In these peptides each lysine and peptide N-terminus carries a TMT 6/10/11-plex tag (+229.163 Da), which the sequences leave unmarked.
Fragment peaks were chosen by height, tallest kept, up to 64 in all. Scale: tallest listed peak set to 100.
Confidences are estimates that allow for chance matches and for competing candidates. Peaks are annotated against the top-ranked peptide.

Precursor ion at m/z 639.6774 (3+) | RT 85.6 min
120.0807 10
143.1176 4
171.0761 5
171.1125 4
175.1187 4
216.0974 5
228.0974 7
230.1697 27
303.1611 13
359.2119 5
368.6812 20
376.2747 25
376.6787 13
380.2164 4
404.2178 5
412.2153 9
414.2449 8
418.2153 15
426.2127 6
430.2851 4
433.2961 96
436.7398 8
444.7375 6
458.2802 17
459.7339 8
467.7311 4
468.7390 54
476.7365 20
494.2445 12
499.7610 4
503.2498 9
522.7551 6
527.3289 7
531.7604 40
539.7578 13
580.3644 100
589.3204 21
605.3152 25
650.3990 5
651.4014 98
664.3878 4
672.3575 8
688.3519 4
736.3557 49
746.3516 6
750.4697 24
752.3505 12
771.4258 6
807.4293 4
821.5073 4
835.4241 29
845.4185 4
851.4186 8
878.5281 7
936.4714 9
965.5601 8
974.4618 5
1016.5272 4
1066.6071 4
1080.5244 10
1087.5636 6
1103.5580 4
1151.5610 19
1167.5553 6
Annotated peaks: 376.2747 -> y1; 433.2961 -> y2; 580.3644 -> y3; 651.4014 -> y4; 750.4697 -> y5; 821.5073 -> y6; 878.5281 -> y7; 965.5601 -> y8; 1066.6071 -> y9; 359.2119 -> b1; 458.2802 -> b2; 605.3152 -> b3; 752.3505 -> b4; 851.4186 -> b5; 1167.5553 -> b9; 688.3519 -> b4-CH4SO; 1103.5580 -> b9-CH4SO; 430.2851 -> a2; 143.1176 -> int(AV-CO); 171.1125 -> int(AV); 216.0974 -> int(SGA); 120.0807 -> F immonium; 230.1697 -> intact tag
Rank 1: EVM[Oxidation]M[Oxidation]VTSGAVAFGK
Reliability: near certain
Modified residues: oxidation on M3 and oxidation on M4; Backbone bonds with an ion: 13 of 13; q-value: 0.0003; Source protein: Delta-1-pyrroline-5-carboxylate synthase (P5CS, Q9VNW6); Position in protein: 97-110; Stretches of unproven order: none

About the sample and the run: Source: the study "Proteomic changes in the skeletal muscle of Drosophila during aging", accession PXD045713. organism=Drosophila melanogaster. Sample conditions: run type: fraction series; strain: w1118; material: thorax (skeletal muscle), male; mixed conditions: age 1 week and 8 weeks; fraction: 3. Protease for the digest: trypsin. Peptides were fragmented with HCD and the spectra were recorded on Orbitrap Fusion.